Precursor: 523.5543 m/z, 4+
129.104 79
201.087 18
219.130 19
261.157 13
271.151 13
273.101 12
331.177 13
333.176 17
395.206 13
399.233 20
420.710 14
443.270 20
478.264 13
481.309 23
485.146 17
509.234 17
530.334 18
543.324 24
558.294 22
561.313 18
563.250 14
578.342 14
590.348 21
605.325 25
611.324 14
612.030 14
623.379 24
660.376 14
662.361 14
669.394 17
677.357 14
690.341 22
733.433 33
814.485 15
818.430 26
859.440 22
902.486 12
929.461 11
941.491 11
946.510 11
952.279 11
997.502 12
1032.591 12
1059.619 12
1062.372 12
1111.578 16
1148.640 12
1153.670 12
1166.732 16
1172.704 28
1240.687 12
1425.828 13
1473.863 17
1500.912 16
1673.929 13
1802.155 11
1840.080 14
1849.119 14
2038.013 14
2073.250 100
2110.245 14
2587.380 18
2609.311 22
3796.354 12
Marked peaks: y2 = 261.157 | y6 = 690.341 | y7 = 818.430 | y9 = 1059.619 | y10 = 1172.704 | y15^3 = 612.030 | b5 = 605.325 | b6 = 733.433 | b8 = 1032.591 | y10-17^2 = 578.342 | b7-17 = 902.486
Top hit: KEALYKWLLKKEGKDKN
Chance of being right: 99%
Modifications: none
Formula: C97H159N25O26
Theoretical neutral mass: 2090.1888 Da
Precursor error: -0.3 ppm
Share of listed intensity explained: 18%
Cleavages seen: 8 of 16
Protein's organism: Homo sapiens
Neutral mass: 2090.188 Da

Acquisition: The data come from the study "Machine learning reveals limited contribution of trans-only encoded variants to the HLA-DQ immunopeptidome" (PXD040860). This sample is of Homo sapiens origin. Recorded for this sample: run type: fraction series; strain: IHW09043; material: HLA-homozygous B lymphoblastoid cells; medium: RPMI with 15% fetal bovine serum and sodium pyruvate; extract: HLA-DQ-bound peptides (SPVL3 antibody affinity eluate); fraction: RP-HPLC fraction 21. These are peptides measured without any protease digest. Instrument: TripleTOF 5600.